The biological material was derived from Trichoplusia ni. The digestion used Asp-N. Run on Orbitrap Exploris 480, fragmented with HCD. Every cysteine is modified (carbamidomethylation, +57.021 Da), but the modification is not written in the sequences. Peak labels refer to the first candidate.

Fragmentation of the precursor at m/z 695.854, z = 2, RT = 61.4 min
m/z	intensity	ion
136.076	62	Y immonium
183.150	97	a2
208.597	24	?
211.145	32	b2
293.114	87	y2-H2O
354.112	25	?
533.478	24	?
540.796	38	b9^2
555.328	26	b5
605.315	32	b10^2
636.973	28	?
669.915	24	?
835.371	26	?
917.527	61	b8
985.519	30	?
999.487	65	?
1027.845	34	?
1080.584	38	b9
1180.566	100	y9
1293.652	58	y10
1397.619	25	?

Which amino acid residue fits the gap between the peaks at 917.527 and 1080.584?
They sit 163.057 apart, and that matches tyrosine (Y) (residue mass 163.063).

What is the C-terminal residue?
That is tyrosine (Y).

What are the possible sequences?
PLSTRSKFYEY
Conf.: 99%
Could also be: none found

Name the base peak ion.
The m/z 1180.566 peak is y9, meaning the last 9 residues (STRSKFYEY), charge 1+.

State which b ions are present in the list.
b2, b5, b8, b9 and b10.